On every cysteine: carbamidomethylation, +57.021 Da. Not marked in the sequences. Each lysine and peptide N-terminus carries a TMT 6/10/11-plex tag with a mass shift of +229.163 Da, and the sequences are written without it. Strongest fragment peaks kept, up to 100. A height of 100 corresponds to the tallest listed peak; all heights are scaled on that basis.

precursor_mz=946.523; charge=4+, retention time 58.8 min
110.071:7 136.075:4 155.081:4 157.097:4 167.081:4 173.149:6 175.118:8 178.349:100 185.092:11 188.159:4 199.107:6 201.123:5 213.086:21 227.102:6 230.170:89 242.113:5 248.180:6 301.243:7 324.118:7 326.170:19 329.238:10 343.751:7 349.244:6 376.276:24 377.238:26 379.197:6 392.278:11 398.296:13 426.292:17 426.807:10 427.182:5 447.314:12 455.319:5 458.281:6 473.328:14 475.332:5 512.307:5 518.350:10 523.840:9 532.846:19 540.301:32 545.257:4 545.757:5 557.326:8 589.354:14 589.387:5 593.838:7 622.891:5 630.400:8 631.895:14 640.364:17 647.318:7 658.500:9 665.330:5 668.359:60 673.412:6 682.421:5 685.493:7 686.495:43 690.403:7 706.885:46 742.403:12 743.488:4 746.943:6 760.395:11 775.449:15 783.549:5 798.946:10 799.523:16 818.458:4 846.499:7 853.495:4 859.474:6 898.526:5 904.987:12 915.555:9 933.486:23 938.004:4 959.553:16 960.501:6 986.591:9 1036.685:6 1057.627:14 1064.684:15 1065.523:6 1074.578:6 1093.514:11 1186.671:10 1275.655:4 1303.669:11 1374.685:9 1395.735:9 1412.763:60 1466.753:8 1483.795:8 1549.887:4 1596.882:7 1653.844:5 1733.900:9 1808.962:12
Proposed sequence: VKPPPSPTTEGPSLQPDLAPEEAAGTQRPK
How sure: 0.99
Other contenders: none
PTMs: only the fixed ones; Molecular formula: C159[13C]12H279N40[15N]3O52; Calculated monoisotopic mass: 3782.0823 Da; Matched intensity: 48%; Bond coverage: 18 of 29; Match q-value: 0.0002; Neutral mass: 3782.063 Da; Stretches of unproven order: P4-S6, P7-T8, P12-Q15, P16-D17, P20-E21, G25-R28
What each peak is: 230.170 is cleaved tag, 242.113 is int(GPS), 301.243 is a1, 326.170 is int(PDL), 329.238 is b1, 343.751 is b2++, 376.276 is y1, 379.197 is int(PPPS), 392.278 is b3++, 427.182 is int(APEE), 455.319 is y2-H2O, 458.281 is y6++, 473.328 is y2, 523.840 is b6-H2O++, 532.846 is b6++, 593.838 is y9++, 622.891 is b8-H2O++, 631.895 is b8++, 658.500 is a2, 673.412 is b9-H2O++, 682.421 is b9++, 686.495 is b2, 706.885 is y11++, 742.403 is y12++, 746.943 is b10++, 775.449 is b11++, 783.549 is b3, 798.946 is y13++, 898.526 is y6-NH3, 904.987 is y15++, 915.555 is y6, 960.501 is y16-NH3++, 986.591 is y7, 1036.685 is a6, 1057.627 is y8, 1064.684 is b6, 1186.671 is y9, 1395.735 is y11-NH3, 1412.763 is y11, 1483.795 is y12, 1549.887 is b11, 1596.882 is y13, 1808.962 is y15

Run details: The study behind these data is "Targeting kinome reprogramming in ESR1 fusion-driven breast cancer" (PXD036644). Species in the dataset: Homo sapiens and Mus musculus. Experimental condition: material: patient-derived xenograft tumor; clinical group: ER-positive breast cancer; fraction: 05. Digestion protease: trypsin. MS/MS on LTQ Orbitrap, fragmentation by HCD.